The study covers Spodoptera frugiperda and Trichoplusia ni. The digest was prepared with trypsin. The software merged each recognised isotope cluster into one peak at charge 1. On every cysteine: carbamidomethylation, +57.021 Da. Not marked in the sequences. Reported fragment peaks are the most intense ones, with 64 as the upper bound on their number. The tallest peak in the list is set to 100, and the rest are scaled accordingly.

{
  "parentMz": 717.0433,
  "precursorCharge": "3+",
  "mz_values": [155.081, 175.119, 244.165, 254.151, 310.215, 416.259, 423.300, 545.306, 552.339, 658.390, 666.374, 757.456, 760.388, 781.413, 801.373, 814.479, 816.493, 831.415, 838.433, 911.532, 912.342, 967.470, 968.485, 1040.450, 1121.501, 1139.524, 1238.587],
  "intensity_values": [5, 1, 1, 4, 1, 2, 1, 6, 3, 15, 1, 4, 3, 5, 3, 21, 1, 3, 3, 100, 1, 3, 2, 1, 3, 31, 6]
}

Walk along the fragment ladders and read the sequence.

The neutral mass is 2148.108 Da for the 3+ precursor at m/z 717.0433.

In the y series, reading runs from the C-terminus and begins at water plus a proton (19.018):
y1 175.119: +156.101 = R
y3 416.259: +241.140 = a gap, perhaps L/I + Q
y4 545.306: +129.047 = E
y5 658.390: +113.084 = L/I
y6 757.456: +99.066 = V
y7 814.479: +57.023 = G
y8 911.532: +97.053 = P
MH+ minus the last y ion: 1237.58 = residues not identified by this step

b series, read from the N-terminus, beginning at a proton (1.007):
b(n) 310.215: +309.208 = residues not identified by this step
b(n) 423.300: +113.085 = L/I
b(n) 552.339: +129.039 = E
b(n) 666.374: +114.035 = N
b(n) 781.413: +115.039 = D
b(n) 838.433: +57.020 = G
b(n) 967.470: +129.037 = E
b(n) 1139.524: +172.054 = a gap, perhaps D + G
b(n) 1238.587: +99.063 = V

Reading, N- to C-terminus: <gap 309.208>LENDGE<gap 172.054>VPGVLE<gap 241.140>R (unresolved stretches are given as masses). L is written for L/I.

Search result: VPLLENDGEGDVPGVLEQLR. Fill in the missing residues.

The gap of 309.208 is VPL, calculated 309.205.
The gap of 172.054 is GD, calculated 172.048.
The gap of 241.140 is QL, calculated 241.143.
Calculated mass 2148.106 Da; observed 2148.108 Da.

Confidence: 99%
Peak labels: 175.12 is y1 | 416.26 is y3 | 545.31 is y4 | 658.39 is y5 | 757.46 is y6 | 814.48 is y7 | 911.53 is y8 | 310.22 is b3 | 423.30 is b4 | 552.34 is b5 | 666.37 is b6 | 781.41 is b7 | 838.43 is b8 | 967.47 is b9 | 1139.52 is b11 | 1238.59 is b12 | 968.49 is y18-17(2+) | 1121.50 is b11-18 | 155.08 is int. PG | 254.15 is int. VPG